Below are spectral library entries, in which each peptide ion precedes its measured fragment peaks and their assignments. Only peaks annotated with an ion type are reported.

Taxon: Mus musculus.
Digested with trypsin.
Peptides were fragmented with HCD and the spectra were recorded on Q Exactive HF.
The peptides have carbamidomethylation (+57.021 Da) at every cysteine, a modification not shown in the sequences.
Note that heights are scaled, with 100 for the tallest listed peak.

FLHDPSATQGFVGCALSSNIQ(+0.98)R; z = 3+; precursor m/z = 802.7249
110.072,25.1 imm. H
120.081,90.8 imm. F
129.103,19.4 VG-CO internal
133.043,7.9 imm. C(cam)
157.097,3.8 VG internal
158.092,3.7 y1-NH3+
175.119,36.5 y1+
177.102,6.2 GF-CO internal
185.092,3.2 PS internal
186.087,4.4 QG internal
204.080,4.5 CA-CO internal
205.097,4.7 GF internal
212.103,4.7 TQ-H2O internal
218.060,6.4 GC internal
230.114,12.7 TQ internal
232.075,3.4 CA internal
233.165,7.0 a2+
238.119,3.6 PSA-H2O internal
253.093,24.6 HD internal
256.129,4.4 PSA internal
286.151,4.6 y2-H2O+
287.135,6.6 y2-NH3+
289.097,14.1 GCA internal
304.162,9.5 y2+
317.128,4.3 VGC internal
333.156,5.5 QGF internal
345.159,3.3 CAL internal
366.177,7.0 LHD internal
398.220,12.7 b3+
402.199,3.6 LSSN internal
417.246,6.2 y3+
513.247,23.4 b4+
518.746,3.9 b10-H2O++
527.752,7.8 b10++
531.289,7.0 y4+
542.258,4.4 PSATQG internal
618.321,26.5 y5+
705.353,67.8 y6+
750.356,6.4 b7-H2O+
768.369,8.9 b7+
818.438,55.2 y7+
851.405,7.8 b16++
869.417,12.0 b8+
889.475,41.5 y8+
997.474,6.4 b9+
1032.482,3.7 y9-NH3+
1049.505,24.0 y9+
1054.497,36.1 b10+
1088.515,5.5 y10-H2O+
1106.527,100.0 y10+
1173.566,6.5 a11+
1201.566,21.8 b11+
1205.598,22.5 y11+
1300.637,3.3 b12+
1409.691,3.8 y13+
Confidence: confident, 99%